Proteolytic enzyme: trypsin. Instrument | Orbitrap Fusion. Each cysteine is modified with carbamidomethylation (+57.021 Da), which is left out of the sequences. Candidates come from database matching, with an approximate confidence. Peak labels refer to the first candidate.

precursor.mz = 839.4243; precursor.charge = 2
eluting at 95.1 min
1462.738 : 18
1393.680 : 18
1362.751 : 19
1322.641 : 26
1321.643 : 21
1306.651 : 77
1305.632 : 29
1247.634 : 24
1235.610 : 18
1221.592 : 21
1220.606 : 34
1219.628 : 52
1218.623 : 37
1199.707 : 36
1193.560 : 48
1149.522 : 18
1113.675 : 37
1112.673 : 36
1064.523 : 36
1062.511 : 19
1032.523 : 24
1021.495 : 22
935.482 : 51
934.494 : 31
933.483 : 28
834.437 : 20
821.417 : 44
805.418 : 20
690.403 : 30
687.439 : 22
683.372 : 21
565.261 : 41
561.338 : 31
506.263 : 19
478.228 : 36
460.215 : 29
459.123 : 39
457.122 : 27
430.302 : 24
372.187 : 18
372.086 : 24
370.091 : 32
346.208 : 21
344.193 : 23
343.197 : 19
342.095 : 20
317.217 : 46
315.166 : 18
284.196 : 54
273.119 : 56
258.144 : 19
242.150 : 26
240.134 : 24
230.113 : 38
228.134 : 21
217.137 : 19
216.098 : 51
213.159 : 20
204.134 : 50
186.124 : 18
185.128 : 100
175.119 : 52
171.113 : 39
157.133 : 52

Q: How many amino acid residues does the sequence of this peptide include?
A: Length: 15 residues.

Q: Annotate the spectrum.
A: 175.12 [y1+ +R], 690.40 [y6+], 805.42 [y7+ +D], 933.48 [y8+ +Q], 1064.52 [y9+ +M], 1193.56 [y10+ +E], 1306.65 [y11+ +I], 1462.74 [y13+ +GV], 216.10 [b2+ +SQ], 273.12 [b3+ +G], 372.19 [b4+ +V], 344.19 [a4+], 934.49 [y8+ isotope]

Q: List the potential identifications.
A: {"SQGVIEMQDSAMIIR": "probable"}
Likely co-fragmented peptide: GEKYSPSQISAVILGK, charge 2, m/z 838.97; its peaks: 204.13 [y2+], 315.17 [b3+], 317.22 [y3+], 430.30 [y4+], 478.23 [b4+], 565.26 [b5+], 687.44 [y7+], 1112.67 [y11+], 1247.63 [b12+]